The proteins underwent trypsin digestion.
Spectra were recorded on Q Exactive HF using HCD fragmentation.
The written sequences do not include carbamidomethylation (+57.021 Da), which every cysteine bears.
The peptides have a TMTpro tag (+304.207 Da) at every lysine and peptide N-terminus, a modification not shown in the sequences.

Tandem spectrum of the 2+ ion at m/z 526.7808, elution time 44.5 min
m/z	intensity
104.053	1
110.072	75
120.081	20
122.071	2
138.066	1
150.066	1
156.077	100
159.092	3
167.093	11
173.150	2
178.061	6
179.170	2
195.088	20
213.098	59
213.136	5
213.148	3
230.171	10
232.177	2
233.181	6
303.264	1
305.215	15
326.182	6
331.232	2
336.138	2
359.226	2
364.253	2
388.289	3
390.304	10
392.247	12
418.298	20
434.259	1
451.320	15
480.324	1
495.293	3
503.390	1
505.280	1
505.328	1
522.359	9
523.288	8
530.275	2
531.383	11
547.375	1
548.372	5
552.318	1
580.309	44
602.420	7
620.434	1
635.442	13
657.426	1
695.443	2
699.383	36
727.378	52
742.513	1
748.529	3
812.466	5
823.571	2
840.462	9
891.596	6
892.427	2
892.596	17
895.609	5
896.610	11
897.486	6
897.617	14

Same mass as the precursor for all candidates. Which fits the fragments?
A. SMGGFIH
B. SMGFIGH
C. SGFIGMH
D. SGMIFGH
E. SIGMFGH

Choice B, SMGFIGH. b and y ion matches: 6 for A, 10 for B, 3 for C, 6 for D and 6 for E.

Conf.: confident
Peak assignments: imm. M (104.053) | imm. H (110.072) | imm. F (120.081) | y1-H2O (138.066) | y1 (156.077) | y2-H2O (195.088) | y2 (213.098) | intact tag (305.215) | y3 (326.182) | MGF internal (336.138) | a1 (364.253) | b1 (392.247) | a2 (495.293) | b2-H2O (505.280) | b2 (523.288) | y5 (530.275) | a3 (552.318) | b3 (580.309) | a4 (699.383) | b4 (727.378) | a5 (812.466) | b5 (840.462) | b6 (897.486)